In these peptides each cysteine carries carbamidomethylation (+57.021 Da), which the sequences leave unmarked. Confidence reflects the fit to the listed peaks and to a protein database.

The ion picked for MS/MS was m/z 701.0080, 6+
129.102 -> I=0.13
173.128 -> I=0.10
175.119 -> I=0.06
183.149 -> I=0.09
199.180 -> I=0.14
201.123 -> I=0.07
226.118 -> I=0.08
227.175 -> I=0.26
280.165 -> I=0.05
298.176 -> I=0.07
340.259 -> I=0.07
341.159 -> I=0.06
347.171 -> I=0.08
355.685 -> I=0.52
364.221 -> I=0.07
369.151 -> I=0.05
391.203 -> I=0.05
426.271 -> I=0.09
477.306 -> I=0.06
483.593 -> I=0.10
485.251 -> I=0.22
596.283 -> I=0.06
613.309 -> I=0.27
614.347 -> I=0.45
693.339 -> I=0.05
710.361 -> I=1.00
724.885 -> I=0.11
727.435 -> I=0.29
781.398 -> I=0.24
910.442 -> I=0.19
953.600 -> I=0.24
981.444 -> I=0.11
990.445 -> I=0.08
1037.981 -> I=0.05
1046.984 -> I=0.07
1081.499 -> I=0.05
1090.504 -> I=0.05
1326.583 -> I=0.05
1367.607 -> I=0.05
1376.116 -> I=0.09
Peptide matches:
1) NPFNKPNIETGENHN[+0.9840]GQSISNENDVKPISIEAPQFYR at M+2, 0.50
2) NPFNKPNIETGEN[+0.9840]HNGQSISNENDVKPISIEAPQFYR at M+2, 0.10
3) NPFN[+0.9840]KPNIETGENHNGQSISNENDVKPISIEAPQFYR at M+2, 0.10
4) NPFNKPN[+0.9840]IETGENHNGQSISNENDVKPISIEAPQFYR at M+2, 0.10
Identified fragments under the best match: int SI-CO at 173.128; y1 at 175.119; int SI at 201.123; int PQ at 226.118; int PIS-H2O at 280.165; int PIS at 298.176; b3-H2O at 341.159; y5-NH3 2+ at 347.171; y5 2+ at 355.685; y6 2+ at 391.203; int KPIS at 426.271; y3 at 485.251; y4-NH3 at 596.283; y4 at 613.309; y5-NH3 at 693.339; y5 at 710.361; y6 at 781.398; y7 at 910.442; b18-H2O 2+ at 981.444; b18 2+ at 990.445; b19-H2O 2+ at 1037.981; b19 2+ at 1046.984; b20-H2O 2+ at 1081.499; b20 2+ at 1090.504; b24 2+ at 1326.583; b25-NH3 2+ at 1367.607; b25 2+ at 1376.116

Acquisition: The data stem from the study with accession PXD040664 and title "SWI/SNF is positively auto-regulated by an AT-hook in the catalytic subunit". In terms of species, the sample is from Saccharomyces cerevisiae. Experimental condition: material: purified SWI/SNF complex bound to nucleosomes; treatment: BS3 crosslinking; dose: 115 uM BS3; time: 2 h crosslinking. The protein sample was treated with trypsin for digestion. Instrument: LTQ Orbitrap Elite, HCD.